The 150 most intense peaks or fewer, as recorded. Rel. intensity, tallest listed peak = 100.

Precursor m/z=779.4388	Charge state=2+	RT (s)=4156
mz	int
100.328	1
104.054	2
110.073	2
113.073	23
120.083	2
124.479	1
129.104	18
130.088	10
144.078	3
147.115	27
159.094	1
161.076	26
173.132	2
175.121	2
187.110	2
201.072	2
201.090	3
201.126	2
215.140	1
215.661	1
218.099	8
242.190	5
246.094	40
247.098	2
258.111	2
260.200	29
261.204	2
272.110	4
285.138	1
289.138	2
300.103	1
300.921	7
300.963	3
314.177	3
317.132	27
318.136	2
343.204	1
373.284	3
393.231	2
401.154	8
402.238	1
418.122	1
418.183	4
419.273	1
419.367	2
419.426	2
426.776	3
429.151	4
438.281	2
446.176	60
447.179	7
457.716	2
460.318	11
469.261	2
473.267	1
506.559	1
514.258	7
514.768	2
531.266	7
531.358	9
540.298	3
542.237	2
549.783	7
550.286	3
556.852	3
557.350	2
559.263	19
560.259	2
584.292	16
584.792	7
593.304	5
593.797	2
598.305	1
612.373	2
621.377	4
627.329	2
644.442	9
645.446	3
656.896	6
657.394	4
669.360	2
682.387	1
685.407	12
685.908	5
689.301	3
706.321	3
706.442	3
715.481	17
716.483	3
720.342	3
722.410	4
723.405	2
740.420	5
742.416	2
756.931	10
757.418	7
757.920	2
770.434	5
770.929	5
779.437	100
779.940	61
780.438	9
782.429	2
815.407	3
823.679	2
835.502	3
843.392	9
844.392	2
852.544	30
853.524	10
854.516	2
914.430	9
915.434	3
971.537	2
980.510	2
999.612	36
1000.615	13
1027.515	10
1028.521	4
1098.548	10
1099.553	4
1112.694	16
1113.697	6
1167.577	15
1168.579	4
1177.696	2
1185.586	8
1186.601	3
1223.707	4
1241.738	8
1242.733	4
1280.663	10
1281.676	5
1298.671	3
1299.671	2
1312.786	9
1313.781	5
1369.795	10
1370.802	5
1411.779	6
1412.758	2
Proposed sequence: (+57.02)-MGAEIFHALASILK
How sure: 0.75
Other candidates: M(+57.02)GAEIFHALASILK 0.15
Same sequence; the site is what is uncertain.
Species: Brochothrix thermosphacta; Measured neutral mass: 1556.863 Da
Matched peaks (best match): prec 2+ 779.437, prec 2+ iso1 779.940, b4 446.176, b2 246.094, y9 999.612, y8 852.544, y2 260.200, b3 317.132, y1 147.115, a1 161.076, b5 559.263, y1-H2O 129.104, y7 715.481, b11-H2O 2+ 584.292, y10 1112.694, b11-H2O 1167.577, y9 iso1 1000.615, y13 2+ 685.407, y4 460.318, y1-NH3 130.088, b10 1098.548, y13 1369.795, b12-H2O 1280.663, b9 1027.515, b8 914.430, y6 644.442, b7 843.392, prec 2+ iso2 780.438, y5 531.358, y12 1312.786, y11 1241.738, b11 1185.586, a2 218.099, b9 2+ 514.258, a5 531.266, b11-H2O 2+ iso1 584.792, b4 iso1 447.179, b10 2+ 549.783, y12 2+ 656.896, y10 iso1 1113.697, b11 2+ 593.304, prec-H2O 2+ 770.434, y13 2+ iso1 685.908, y12 iso1 1313.781, y2-H2O 242.190, prec-H2O 2+ iso1 770.929, b12-H2O iso1 1281.676, y13 iso1 1370.802, y12 2+ iso1 657.394, b11-H2O iso1 1168.579, a4 418.183, y11 2+ 621.377, b10 iso1 1099.553, b9 iso1 1028.521, y11 iso1 1242.733, y3 373.284, internal-AE 201.090, internal-AEI 314.177, y7 iso1 716.483, b8 iso1 915.434, b6 706.321, b10 2+ iso1 550.286, b12 1298.671, y8 2+ 426.776, y8-NH3 835.502, y6 iso1 645.446, y10 2+ 556.852, a3 289.138, internal-GAE 258.111, b3 iso1 318.136, imm(F) 120.083, b7 iso1 844.392, b8 2+ 457.716, internal-IFHA 469.261, y11-H2O 2+ 612.373, imm(H) 110.073, b2 iso1 247.098, y2 iso1 261.204, internal-HALA 393.231, b12 iso1 1299.671, internal-SI 201.126, y10 2+ iso1 557.350, internal-SI-CO 173.132, imm(M) 104.054, internal-FH 285.138, internal-ALAS 343.204

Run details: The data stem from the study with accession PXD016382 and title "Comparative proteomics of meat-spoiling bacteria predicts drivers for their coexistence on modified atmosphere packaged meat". Recorded for this sample: material: bacterial cells; medium: meat simulation medium; time: exponential growth phase. The protease used was trypsin. Instrument: Q Exactive HF-X; fragmentation: HCD.